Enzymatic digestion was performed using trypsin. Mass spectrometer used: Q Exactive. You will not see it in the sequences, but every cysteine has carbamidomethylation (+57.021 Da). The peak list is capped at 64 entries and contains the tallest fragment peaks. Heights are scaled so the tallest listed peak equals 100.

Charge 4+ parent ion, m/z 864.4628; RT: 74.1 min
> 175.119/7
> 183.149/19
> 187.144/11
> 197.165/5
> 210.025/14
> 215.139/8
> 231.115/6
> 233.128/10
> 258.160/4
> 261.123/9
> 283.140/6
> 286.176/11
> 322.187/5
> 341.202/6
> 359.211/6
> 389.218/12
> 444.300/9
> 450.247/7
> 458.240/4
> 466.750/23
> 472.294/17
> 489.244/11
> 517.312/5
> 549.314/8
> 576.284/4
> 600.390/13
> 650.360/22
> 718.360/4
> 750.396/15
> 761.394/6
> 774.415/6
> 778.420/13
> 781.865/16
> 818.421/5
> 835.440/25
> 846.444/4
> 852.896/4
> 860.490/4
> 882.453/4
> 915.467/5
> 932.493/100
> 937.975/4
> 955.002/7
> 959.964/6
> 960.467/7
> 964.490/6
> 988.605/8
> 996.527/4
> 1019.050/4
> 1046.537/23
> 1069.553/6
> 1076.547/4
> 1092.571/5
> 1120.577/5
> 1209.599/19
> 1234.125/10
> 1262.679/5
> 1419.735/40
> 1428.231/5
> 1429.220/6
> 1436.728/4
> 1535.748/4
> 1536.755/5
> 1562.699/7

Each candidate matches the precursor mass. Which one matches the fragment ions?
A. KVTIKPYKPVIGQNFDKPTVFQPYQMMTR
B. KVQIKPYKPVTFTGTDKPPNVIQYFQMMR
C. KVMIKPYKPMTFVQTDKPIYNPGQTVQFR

Option C. Matched b and y fragment ions: 2 for A, 2 for B and 21 for C.

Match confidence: 99%
Peak identities: 175.119 is y1; 231.115 is internal-VM; 233.128 is internal-PY-CO; 261.123 is internal-PY; 283.140 is internal-PGQ; 322.187 is y2; 341.202 is b3-H2O; 359.211 is b3; 389.218 is internal-KPY; 444.300 is a4; 450.247 is y3; 458.240 is y8-NH3^2; 466.750 is y8^2; 472.294 is b4; 517.312 is internal-KPYK; 549.314 is y4; 576.284 is internal-PMTFV; 600.390 is b5; 650.360 is y5; 718.360 is internal-PYKPMT; 761.394 is y6-NH3; 774.415 is y13^2; 778.420 is y6; 818.421 is y7-NH3; 835.440 is y7; 882.453 is y15^2; 915.467 is y8-NH3; 932.493 is y8; 937.975 is y16-NH3^2; 988.605 is b8; 1046.537 is y9; 1069.553 is y18^2; 1209.599 is y10; 1234.125 is y21^2; 1419.735 is y12; 1428.231 is y24^2